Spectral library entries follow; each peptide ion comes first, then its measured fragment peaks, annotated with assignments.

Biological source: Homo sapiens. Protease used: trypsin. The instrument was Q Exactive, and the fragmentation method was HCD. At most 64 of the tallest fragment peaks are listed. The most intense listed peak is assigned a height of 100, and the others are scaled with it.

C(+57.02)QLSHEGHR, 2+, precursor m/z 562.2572
110.071 [9] "H immonium"
116.016 [2]
129.066 [2]
129.102 [12]
133.043 [28] "a(1)"
147.113 [3]
161.037 [3]
175.119 [43] "y(1)"
178.056 [2]
178.064 [59]
181.061 [13]
183.055 [6]
198.087 [12]
199.052 [2]
208.524 [4]
208.535 [2]
251.149 [2]
261.101 [3] "a(2)"
271.085 [7] "b(2)-H2O"
272.070 [15] "b(2)-NH3"
289.096 [77] "b(2)"
303.879 [3]
312.177 [3] "y(2)"
318.153 [11] "y(5) 2+"
341.123 [6]
357.178 [2]
361.669 [10] "y(6) 2+"
369.199 [35] "y(3)"
385.151 [12] "b(3)-NH3"
386.182 [6]
402.179 [24] "b(3)"
418.210 [10] "y(7) 2+"
434.171 [2]
447.192 [2]
471.198 [3] "b(4)-H2O"
473.234 [6] "y(8)-H2O 2+"
473.730 [13] "y(8)-NH3 2+"
480.230 [2] "y(4)-H2O"
482.243 [2] "y(8) 2+"
489.209 [3] "b(4)"
490.225 [2]
498.238 [31] "y(4)"
499.234 [26]
529.793 [6]
544.251 [21]
544.737 [9]
553.251 [22] "prec-H2O 2+"
553.295 [2]
553.744 [41] "prec-NH3 2+"
598.277 [2] "a(5)"
626.269 [3] "b(5)"
635.300 [42] "y(5)"
704.319 [9] "y(6)-H2O"
705.308 [3] "y(6)-NH3"
722.331 [100] "y(6)"
755.312 [4] "b(6)"
812.329 [2] "b(7)"
818.392 [8] "y(7)-NH3"
835.415 [97] "y(7)"
921.393 [6] "a(8)"
946.449 [2] "y(8)-NH3"
949.392 [5] "b(8)"
963.474 [6] "y(8)"
974.440 [3]
P(correct): 0.99

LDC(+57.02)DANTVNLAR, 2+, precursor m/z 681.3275
102.055 [9]
110.072 [19]
120.081 [16]
129.102 [40]
133.043 [54] "C(cam) immonium"
133.061 [13]
136.076 [9]
140.071 [10]
147.112 [8]
150.055 [8]
175.119 [40] "y(1)"
183.113 [13]
185.056 [9]
185.092 [7]
195.076 [6]
201.123 [22] "a(2)"
212.103 [7]
213.087 [6]
228.134 [6] "NL internal"
229.118 [25] "b(2)"
230.060 [7]
244.166 [8]
246.156 [23] "y(2)"
248.070 [10] "DC(+57.02)-CO internal"
255.145 [7]
256.165 [22]
272.172 [16]
276.065 [52] "DC(+57.02) internal"
298.679 [9]
300.082 [9]
326.153 [6]
347.102 [19] "C(+57.02)DA internal"
359.240 [16] "y(3)"
361.153 [7] "a(3)"
369.248 [8]
385.256 [12]
389.149 [13] "b(3)"
391.091 [21] "DC(+57.02)D internal"
462.128 [12] "DC(+57.02)DA internal"
473.283 [58] "y(4)"
499.298 [15]
504.176 [13] "b(4)"
510.266 [6]
549.754 [7]
558.266 [9] "y(10)-H2O 2+"
558.761 [6] "y(10)-NH3 2+"
572.351 [47] "y(5)"
596.350 [13]
649.855 [7]
653.433 [7]
673.398 [67] "y(6)"
725.831 [12]
769.430 [7] "y(7)-H2O"
770.415 [22] "y(7)-NH3"
787.440 [100] "y(7)"
840.466 [6] "y(8)-H2O"
841.452 [17] "y(8)-NH3"
858.477 [92] "y(8)"
940.449 [7]
956.484 [12] "y(9)-NH3"
973.504 [85] "y(9)"
1116.507 [8] "b(10)"
1133.535 [52] "y(10)"
1248.562 [37] "y(11)"
P(correct): 0.99